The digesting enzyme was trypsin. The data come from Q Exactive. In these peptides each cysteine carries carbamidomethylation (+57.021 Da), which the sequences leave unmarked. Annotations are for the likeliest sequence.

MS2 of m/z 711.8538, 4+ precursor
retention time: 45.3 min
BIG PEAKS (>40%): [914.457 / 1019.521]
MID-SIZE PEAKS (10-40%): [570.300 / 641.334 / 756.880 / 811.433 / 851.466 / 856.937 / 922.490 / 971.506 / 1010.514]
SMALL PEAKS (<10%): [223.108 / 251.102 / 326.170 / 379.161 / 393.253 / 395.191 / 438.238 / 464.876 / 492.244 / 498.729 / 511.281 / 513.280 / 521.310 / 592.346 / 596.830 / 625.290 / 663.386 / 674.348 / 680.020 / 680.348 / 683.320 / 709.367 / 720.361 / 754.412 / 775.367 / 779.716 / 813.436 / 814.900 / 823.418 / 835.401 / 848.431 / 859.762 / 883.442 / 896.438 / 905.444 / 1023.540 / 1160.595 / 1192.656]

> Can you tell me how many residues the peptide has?
Residues: 29.

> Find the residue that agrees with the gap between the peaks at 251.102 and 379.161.
Delta = 128.059; match: glutamine (Q) (residue mass 128.059).

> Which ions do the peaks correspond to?
223.108 -> a2, 251.102 -> b2, 326.170 -> internal PID, 379.161 -> b3, 393.253 -> y3, 492.244 -> b4, 521.310 -> y5, 592.346 -> y6, 663.386 -> y7, 680.020 -> y21+++, 756.880 -> y16++, 775.367 -> b24+++, 813.436 -> y17++, 848.431 -> y18-NH3++, 851.466 -> y9, 856.937 -> y18++, 905.444 -> y19-H2O++, 914.457 -> y19++, 922.490 -> y10, 1010.514 -> y21-H2O++, 1019.521 -> y21++, 1023.540 -> y11, 1160.595 -> y12

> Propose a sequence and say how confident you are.
SYQLGNGSPIDSIGHGTHTASTAAGAFVK
Est. probability: 99%

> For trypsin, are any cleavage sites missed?
Missed sites: 0.

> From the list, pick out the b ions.
b2, b3, b4 and b24.